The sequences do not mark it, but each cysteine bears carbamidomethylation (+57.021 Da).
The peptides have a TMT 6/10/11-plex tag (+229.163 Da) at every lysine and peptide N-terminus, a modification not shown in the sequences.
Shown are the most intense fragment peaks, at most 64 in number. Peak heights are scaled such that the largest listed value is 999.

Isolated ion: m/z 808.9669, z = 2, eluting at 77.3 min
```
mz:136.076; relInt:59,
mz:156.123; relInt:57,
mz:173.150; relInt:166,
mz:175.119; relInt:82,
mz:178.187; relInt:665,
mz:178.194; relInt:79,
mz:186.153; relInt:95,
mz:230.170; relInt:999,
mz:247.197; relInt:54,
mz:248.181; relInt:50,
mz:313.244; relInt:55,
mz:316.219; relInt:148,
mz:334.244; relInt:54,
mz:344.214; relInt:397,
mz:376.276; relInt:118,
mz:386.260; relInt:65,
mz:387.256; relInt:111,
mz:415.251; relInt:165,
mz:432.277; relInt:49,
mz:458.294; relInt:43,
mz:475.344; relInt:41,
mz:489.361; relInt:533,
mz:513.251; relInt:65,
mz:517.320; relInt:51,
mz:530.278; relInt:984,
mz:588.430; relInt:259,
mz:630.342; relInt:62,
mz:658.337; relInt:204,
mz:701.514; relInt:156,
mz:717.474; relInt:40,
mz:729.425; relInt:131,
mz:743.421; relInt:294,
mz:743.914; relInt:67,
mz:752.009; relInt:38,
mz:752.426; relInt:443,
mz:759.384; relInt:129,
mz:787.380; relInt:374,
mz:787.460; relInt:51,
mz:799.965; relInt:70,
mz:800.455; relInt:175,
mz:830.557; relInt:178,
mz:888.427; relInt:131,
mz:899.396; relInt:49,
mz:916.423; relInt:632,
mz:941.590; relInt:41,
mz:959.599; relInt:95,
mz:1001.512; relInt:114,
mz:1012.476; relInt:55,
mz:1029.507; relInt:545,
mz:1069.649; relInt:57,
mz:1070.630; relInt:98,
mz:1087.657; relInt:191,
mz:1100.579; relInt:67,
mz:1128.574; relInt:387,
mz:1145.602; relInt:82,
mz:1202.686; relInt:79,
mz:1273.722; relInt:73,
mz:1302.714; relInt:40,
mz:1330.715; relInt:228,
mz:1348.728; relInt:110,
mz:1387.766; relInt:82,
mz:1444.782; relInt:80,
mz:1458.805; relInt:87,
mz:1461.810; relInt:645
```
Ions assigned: y2 +KI at 489.361; y3 +V at 588.430; y4 +L at 701.514; y5 +E at 830.557; y6 +E at 959.599; y7 +Q at 1087.657; y8 +D at 1202.686; y9 +A at 1273.722; b1 +N at 344.214; b2 +A at 415.251; b3 +D at 530.278; b4 +Q at 658.337; b5 +E at 787.380; b6 +E at 916.423; b7 +L at 1029.507; b8 +V at 1128.574; b9^2+ +K at 743.421; y6-H2O at 941.590; y7-H2O at 1069.649; y7-NH3 at 1070.630; b3-NH3 at 513.251; b6-NH3 at 899.396; b7-NH3 at 1012.476; a1 at 316.219; a2 at 387.256; a4 at 630.342; a5 at 759.384; a6 at 888.427; a7 at 1001.512; a8 at 1100.579; precursor-H2O^2+ at 799.965; precursor-NH3^2+ at 800.455; whole tag at 230.170
Top hit: NADQEELVKI
P(correct): 99%
Elemental formula: C65[13C]8H123N15[15N]2O23 | Theoretical neutral mass: 1615.9187 Da | Error: +0.3 ppm | Bonds covered: 9 of 9 | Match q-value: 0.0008 | Source protein: Collagen alpha-3(VI) chain (COL6A3, P12111) | Location: 1372-1381 | Measured neutral mass: 1615.919 Da | Termini: one end was not made by the enzyme | Order not shown by the fragments: none

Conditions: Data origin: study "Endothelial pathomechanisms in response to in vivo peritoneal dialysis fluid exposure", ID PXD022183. Sample species: Homo sapiens. The digest was prepared with trypsin. Data were collected with HCD fragmentation on Q Exactive.